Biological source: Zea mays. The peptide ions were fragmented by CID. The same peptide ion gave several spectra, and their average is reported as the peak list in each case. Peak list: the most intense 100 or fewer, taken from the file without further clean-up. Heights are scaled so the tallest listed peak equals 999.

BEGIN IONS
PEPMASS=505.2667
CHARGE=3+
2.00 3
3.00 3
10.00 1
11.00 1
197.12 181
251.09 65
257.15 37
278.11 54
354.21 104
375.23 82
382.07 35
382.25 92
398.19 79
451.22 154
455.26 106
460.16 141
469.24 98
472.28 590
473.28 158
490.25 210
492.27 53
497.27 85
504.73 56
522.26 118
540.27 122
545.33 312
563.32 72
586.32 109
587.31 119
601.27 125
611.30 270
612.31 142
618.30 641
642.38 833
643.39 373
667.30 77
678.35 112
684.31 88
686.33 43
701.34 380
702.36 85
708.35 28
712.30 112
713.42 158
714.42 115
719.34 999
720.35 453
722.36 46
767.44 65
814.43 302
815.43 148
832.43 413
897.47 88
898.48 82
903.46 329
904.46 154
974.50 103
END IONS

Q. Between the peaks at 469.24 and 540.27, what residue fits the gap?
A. The gap comes to 71.03. The residue that fits is alanine (A), residue mass 71.04.

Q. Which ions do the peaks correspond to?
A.
398.19	b5
451.22	b6-H2O
460.16	int(TQDD)
469.24	b6
490.25	y4
522.26	b7-H2O
540.27	b7
601.27	y5-NH3
611.30	b8
612.31	b8 13C
618.30	y5
678.35	y14++
701.34	y6-H2O
702.36	y6-H2O 13C
719.34	y6
720.35	y6 13C
814.43	y7-H2O
815.43	y7-H2O 13C
832.43	y7
903.46	y8
904.46	y8 13C
974.50	y9

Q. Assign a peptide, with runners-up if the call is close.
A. SAPAAAAAALTQDDLK
Probability correct: 99%

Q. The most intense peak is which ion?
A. At m/z 719.34: y6, corresponding to the last 6 residues (TQDDLK), charge 1+.

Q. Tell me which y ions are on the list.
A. y4, y5, y6, y7, y8, y9 and y14.